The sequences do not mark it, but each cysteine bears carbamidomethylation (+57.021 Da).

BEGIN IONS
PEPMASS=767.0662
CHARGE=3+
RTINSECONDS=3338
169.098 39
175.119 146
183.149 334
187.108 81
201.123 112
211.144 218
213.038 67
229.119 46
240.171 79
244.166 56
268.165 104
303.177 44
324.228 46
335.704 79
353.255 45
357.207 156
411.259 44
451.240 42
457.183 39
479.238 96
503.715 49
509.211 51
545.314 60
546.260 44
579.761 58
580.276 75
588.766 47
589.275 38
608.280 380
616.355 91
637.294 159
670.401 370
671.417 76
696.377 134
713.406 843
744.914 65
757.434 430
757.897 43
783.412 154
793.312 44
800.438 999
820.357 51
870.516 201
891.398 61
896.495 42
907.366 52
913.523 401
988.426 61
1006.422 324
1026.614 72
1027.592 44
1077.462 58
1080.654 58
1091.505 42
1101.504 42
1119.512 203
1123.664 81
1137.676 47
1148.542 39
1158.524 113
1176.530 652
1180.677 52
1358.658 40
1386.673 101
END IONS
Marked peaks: y1 +R 175.119; y2 +Q 303.177; y4 +AK(carb) 545.314; y5 +A 616.355; y6 +P 713.406; y6²⁺ 357.207; y7 +S 800.438; y8 +I 913.523; y9 +L 1026.614; y10 +P 1123.664; y11 +G 1180.677; b5 479.238; b6 +E 608.280; b8 +PD 820.357; b9 +A 891.398; b10 +D 1006.422; b10²⁺ 503.715; b11 +L 1119.512; b12 +G 1176.530; b12²⁺ 588.766; b13²⁺ +P 637.294; b14 +L 1386.673; y6-NH3 696.377; y7-NH3 783.412; y8-NH3 896.495; b10-H2O 988.426; b11-H2O 1101.504; b12-H2O 1158.524; b12-H2O²⁺ 579.761; a5 451.240; a12 1148.542; int. PA 169.098; int. PL-CO 183.149; int. IS 201.123; int. PL 211.144; int. DL 229.119; int. LGP 268.165; int. PLI 324.228; int. PLIS 411.259
Ranking:
1) VNAGHEPDADLGPLISPAAK(carb)QR 0.90
Modified residues: carbamylation on K20
Molecular formula: C98H159N31O33
Mass error: +2.2 ppm
Explained intensity: 75%
Source protein: methylmalonate-semialdehyde dehydrogenase (CoA acylating) (DPMN_094828, A0A9D4L5R8)
Location: 333-354
Neutral mass: 2298.177 Da
Order taken from the database: V1-H5, P7-D8, A19-K20

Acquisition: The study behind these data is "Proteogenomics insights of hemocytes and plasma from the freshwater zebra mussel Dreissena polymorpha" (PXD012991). The specimen is from Dreissena polymorpha. enzyme=trypsin. The spectra were recorded on Q Exactive.